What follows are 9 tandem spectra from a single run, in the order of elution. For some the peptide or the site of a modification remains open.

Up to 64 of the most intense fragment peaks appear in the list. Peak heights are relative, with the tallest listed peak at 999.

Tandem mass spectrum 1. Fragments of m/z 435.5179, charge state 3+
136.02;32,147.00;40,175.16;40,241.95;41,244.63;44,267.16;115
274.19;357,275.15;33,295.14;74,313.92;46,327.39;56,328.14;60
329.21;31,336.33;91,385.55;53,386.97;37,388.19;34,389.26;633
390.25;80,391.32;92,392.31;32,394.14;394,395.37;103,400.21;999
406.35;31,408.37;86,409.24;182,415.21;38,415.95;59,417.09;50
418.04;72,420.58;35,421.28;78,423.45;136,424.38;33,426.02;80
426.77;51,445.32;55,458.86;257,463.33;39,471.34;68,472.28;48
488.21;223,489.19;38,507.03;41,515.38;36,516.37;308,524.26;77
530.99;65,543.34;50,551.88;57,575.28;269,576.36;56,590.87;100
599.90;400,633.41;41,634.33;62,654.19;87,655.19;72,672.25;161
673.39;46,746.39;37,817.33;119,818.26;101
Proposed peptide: DEKVEYVDVR plus an iron(III) ion in place of three protons (+52.911 Da), site not determined
Estimated confidence: high
Observed mass: 1303.532 Da
Ion assignments: y1 (175.16); y2 (274.19); y3 (389.26); y4 (488.21); b5 (654.19); b6 (817.33); b6 2+ (409.24); b7 2+ (458.86); b8 2+ (516.37); b6-H2O 2+ (400.21); Imm-Y (136.02); y3 isotope (390.25); y4 isotope (489.19)

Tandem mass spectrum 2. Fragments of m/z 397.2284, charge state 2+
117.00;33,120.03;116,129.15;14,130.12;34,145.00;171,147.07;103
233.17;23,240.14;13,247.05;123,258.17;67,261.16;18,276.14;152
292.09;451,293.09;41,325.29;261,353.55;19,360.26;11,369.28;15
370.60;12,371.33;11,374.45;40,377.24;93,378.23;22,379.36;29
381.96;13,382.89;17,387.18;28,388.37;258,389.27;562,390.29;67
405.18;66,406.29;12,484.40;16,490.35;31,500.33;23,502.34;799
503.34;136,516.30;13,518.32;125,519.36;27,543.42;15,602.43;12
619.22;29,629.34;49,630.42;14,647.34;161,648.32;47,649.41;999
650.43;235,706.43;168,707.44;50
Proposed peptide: SGFILEK
Estimated confidence: very high
Calculated monoisotopic mass: 792.4382 Da
Mass error: +5.2 ppm
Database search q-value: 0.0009
Observed mass: 792.442 Da
Order not shown by the fragments: none
Ion assignments: y1 (147.07); y2 (276.14); y3 (389.27); y4 (502.34); y5 (649.41); y5 2+ (325.29); y6 (706.43); b2 (145.00); b3 (292.09); b4 (405.18); b5 (518.32); b6 (647.34); y1-NH3 (130.12); y2-H2O (258.17); b4-H2O (387.18); b5-H2O (500.33); b6-H2O (629.34); a2 (117.00); a4 (377.24); a5 (490.35); p-H2O 2+ (388.37); Imm-F (120.03); y3 isotope (390.29); b4 isotope (406.29); y4 isotope (503.34); b5 isotope (519.36); b6-H2O isotope (630.42); b6 isotope (648.32); y5 isotope (650.43); y6 isotope (707.44)

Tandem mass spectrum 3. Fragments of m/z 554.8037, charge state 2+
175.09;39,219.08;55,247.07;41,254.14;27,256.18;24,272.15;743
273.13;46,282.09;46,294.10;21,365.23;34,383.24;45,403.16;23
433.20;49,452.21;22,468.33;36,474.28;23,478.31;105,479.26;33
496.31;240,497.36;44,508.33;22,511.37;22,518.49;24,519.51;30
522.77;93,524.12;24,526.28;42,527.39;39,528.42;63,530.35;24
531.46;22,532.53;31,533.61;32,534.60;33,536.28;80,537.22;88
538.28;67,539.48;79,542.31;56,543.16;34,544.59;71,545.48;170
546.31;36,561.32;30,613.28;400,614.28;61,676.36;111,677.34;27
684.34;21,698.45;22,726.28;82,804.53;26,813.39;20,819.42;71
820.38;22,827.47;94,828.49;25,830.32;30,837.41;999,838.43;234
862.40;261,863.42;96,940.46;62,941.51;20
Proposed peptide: PALTLPEDPR
Estimated confidence: very high
Calculated monoisotopic mass: 1107.5924 Da
Mass error: +0.4 ppm
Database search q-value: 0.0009
Observed mass: 1107.593 Da
Order not shown by the fragments: P1-A2, P6-D8
Ion assignments: y1 (175.09); y2 (272.15); y5 (613.28); y6 (726.28); y7 (827.47); y8 (940.46); b3 (282.09); b4 (383.24); b5 (496.31); b8 (837.41); b4-H2O (365.23); b5-H2O (478.31); b8-H2O (819.42); a5 (468.33); p-H2O 2+ (545.48); b5-H2O isotope (479.26); b5 isotope (497.36); y5 isotope (614.28); b8-H2O isotope (820.38); y7 isotope (828.49); b8 isotope (838.43); y8 isotope (941.51)

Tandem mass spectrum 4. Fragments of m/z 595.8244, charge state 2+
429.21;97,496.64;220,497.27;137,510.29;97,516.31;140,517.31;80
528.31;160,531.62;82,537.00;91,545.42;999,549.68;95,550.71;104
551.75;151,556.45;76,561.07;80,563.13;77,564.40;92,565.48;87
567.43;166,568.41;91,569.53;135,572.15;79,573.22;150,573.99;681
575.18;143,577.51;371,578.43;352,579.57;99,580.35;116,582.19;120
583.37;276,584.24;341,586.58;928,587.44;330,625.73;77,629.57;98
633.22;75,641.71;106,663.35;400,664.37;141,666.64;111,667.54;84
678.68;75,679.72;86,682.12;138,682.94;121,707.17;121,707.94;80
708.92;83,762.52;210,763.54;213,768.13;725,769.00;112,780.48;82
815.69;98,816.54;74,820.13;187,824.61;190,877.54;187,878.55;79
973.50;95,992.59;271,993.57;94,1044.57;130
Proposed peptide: TPDDVFK(cam)LAK
Estimated confidence: moderate
Observed mass: 1189.634 Da
Ion assignments: y4 (516.31); y5 (663.35); y6 (762.52); y7 (877.54); y8 (992.59); y9 2+ (545.42); b4 (429.21); b5 (528.31); b8 (973.50); b9 (1044.57); b5-H2O (510.29); p-H2O 2+ (586.58); y5 isotope (664.37); y7 isotope (878.55); y8 isotope (993.57)

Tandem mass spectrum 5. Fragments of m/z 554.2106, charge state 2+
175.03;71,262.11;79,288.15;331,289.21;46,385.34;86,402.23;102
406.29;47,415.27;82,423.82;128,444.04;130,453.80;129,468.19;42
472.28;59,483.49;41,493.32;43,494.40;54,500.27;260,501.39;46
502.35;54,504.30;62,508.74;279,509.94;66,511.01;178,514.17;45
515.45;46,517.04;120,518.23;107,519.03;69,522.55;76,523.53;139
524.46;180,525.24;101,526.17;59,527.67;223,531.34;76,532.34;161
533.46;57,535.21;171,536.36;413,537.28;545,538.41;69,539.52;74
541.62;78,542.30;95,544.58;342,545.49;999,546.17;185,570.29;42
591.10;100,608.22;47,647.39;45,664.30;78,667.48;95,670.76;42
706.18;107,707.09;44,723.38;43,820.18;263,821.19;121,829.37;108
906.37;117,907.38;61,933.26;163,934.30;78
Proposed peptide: FNEFDNLR and an iron(III) ion in place of three protons (+52.911 Da), position not fixed by the fragments
Estimated confidence: high
Observed mass: 1106.407 Da
Ion assignments: y1 (175.03); y2 (288.15); y3 (402.23); y5 (664.30); y6 2+ (423.82); b2 (262.11); b3 (444.04); b4 (591.10); b5 (706.18); b6 (820.18); b7 (933.26); p-H2O 2+ (545.49); b5 isotope (707.09); b6 isotope (821.19); b7 isotope (934.30)

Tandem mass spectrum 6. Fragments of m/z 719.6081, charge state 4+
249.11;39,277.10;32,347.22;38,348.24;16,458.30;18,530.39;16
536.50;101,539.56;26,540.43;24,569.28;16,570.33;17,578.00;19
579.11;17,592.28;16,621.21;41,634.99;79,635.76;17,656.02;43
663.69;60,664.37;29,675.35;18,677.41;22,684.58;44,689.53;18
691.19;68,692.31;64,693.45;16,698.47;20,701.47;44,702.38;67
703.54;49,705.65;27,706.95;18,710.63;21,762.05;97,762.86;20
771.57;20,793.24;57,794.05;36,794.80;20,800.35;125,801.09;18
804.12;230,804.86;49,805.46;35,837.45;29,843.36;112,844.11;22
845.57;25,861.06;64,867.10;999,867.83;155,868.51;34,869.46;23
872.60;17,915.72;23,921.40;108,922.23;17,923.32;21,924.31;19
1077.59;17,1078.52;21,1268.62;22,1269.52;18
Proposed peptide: LYAEDPAHGWQPQAGVM(ox)HTIEVPGVR isolated at M+1
Estimated confidence: high
Other contenders: LYAEDPAHGWQPQAGVMHTIEVP(ox)GVR isolated at M+1 (very low)
Localization is not certain.
Calculated monoisotopic mass: 2873.3919 Da
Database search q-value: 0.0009
Observed mass: 2874.403 Da (M+1 peak)
Order not shown by the fragments: P6-Q11, P12-A14, G15-R26
Ion assignments under the best match: y12 2+ (656.02); y15 2+ (804.12); y15 3+ (536.50); y21 3+ (762.05); y22 3+ (800.35); y23 3+ (843.36); y24 3+ (867.10); y25 3+ (921.40); b2 (277.10); b11 (1268.62); a2 (249.11); y16 2+ or b24 3+ (867.83); b11 isotope (1269.52)

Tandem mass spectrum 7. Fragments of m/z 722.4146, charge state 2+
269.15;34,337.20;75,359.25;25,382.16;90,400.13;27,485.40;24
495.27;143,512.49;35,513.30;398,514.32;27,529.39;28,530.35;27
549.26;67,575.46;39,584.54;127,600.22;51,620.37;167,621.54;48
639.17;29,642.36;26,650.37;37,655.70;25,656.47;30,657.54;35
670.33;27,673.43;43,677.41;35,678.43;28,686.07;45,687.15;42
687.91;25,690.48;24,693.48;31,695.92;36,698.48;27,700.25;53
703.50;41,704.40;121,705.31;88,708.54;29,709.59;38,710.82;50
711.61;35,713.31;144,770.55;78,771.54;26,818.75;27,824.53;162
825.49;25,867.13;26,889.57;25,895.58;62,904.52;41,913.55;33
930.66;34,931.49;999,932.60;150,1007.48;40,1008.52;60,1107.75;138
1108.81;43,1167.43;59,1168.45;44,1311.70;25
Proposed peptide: LSAAGIPTIALVFGN
Estimated confidence: very high
Calculated monoisotopic mass: 1442.8133 Da
Mass error: +0.9 ppm
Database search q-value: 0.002
Observed mass: 1442.815 Da
Order not shown by the fragments: L1-I6, P7-I9, L11-V12, F13-G14
Ion assignments: y3 (337.20); y5 (549.26); y6 (620.37); y9 (931.49); b6 (513.30); b9 (824.53); b10 (895.58); b12 (1107.75); b14 (1311.70); y9-H2O (913.55); b5-H2O (382.16); b6-H2O (495.27); b8-H2O (693.48); a6 (485.40); p-H2O 2+ (713.31); b6 isotope (514.32); y6 isotope (621.54); b9 isotope (825.49); y9 isotope (932.60); b12 isotope (1108.81)

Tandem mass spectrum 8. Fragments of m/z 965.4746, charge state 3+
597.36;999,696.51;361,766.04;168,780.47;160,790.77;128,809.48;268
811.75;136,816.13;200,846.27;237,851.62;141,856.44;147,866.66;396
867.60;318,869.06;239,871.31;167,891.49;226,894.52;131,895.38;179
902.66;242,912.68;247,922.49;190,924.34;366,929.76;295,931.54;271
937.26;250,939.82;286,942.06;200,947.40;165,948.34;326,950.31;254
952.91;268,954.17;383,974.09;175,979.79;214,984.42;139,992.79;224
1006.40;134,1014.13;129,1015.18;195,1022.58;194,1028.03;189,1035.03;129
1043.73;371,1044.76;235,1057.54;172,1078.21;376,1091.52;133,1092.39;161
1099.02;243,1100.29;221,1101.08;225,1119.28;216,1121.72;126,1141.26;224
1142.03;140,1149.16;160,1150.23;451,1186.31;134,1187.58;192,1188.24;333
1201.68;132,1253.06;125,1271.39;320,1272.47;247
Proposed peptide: QGPAPAPVTEPLFDAEELIGIVPPDLR + an iron(III) ion in place of three protons (+52.911 Da) (site open)
Estimated confidence: low
Observed mass: 2893.402 Da
Ion assignments: y5 (597.36); y6 (696.51); y7 (809.48); y8 (866.66); y9 (979.79); y15 2+ (869.06); y17 2+ (974.09); y23 2+ (1271.39); b10 (948.34); b19 2+ (1015.18); b20 2+ (1043.73); b21 2+ (1100.29)

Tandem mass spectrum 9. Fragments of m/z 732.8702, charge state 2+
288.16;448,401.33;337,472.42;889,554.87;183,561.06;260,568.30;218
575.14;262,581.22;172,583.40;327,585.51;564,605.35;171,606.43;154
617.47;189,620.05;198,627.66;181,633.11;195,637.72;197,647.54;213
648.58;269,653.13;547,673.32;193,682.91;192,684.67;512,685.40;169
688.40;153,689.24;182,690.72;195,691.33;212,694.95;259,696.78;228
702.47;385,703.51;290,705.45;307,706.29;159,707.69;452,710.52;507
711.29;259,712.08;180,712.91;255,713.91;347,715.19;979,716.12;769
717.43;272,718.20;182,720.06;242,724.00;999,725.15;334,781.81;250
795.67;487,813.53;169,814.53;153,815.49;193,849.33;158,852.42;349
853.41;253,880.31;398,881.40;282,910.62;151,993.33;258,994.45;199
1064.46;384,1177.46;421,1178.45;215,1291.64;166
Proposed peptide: ALDALDEVIALIR plus an iron(III) ion in place of three protons (+52.911 Da), site not determined
Estimated confidence: high
Observed mass: 1463.726 Da
Ion assignments: y2 (288.16); y3 (401.33); y4 (472.42); y5 (585.51); y6 (684.67); y7 (813.53); b8 (880.31); b9 (993.33); b10 (1064.46); b11 (1177.46); y5-NH3 (568.30); y8-H2O (910.62); p-H2O 2+ (724.00); b8 isotope (881.40); b9 isotope (994.45); b11 isotope (1178.45)

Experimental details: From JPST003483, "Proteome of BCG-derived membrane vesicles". Organism: Mycobacterium tuberculosis variant bovis BCG. Sample conditions: strain: BCG; material: membrane vesicles; extract: SDS-PAGE in-gel tryptic digest. The digesting enzyme was trypsin. For these measurements the instrument was LTQ Orbitrap Velos Pro. Expect fragment mass errors of up to 0.5 m/z.